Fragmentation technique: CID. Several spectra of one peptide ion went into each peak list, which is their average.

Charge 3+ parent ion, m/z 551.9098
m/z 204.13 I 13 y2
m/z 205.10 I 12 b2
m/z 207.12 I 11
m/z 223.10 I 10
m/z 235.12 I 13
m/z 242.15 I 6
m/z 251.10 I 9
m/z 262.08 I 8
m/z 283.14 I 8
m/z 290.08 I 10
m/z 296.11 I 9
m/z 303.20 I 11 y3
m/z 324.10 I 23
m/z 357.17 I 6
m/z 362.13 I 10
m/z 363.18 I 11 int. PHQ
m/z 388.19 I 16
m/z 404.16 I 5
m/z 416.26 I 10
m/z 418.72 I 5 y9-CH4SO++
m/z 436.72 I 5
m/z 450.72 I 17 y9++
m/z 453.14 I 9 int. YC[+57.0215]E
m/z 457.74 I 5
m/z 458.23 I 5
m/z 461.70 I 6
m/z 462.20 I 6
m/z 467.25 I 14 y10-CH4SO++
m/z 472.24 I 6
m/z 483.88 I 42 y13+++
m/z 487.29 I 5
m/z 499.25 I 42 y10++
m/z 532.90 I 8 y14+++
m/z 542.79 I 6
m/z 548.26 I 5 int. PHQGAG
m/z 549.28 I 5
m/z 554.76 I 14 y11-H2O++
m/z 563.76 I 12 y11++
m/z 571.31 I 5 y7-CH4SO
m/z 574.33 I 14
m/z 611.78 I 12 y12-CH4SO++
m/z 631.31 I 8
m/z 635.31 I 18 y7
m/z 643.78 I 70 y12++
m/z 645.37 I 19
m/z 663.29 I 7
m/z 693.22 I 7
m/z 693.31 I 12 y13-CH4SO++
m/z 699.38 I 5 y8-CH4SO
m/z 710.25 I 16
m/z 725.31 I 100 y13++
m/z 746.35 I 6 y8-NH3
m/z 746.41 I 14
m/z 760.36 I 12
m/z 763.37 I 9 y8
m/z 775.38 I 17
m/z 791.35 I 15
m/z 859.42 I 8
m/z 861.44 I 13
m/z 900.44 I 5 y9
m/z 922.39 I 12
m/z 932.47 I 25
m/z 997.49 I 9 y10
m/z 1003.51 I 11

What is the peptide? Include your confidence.
GFYC[+57.0215]EPHQGAGM[+15.9949]VGK (0.99)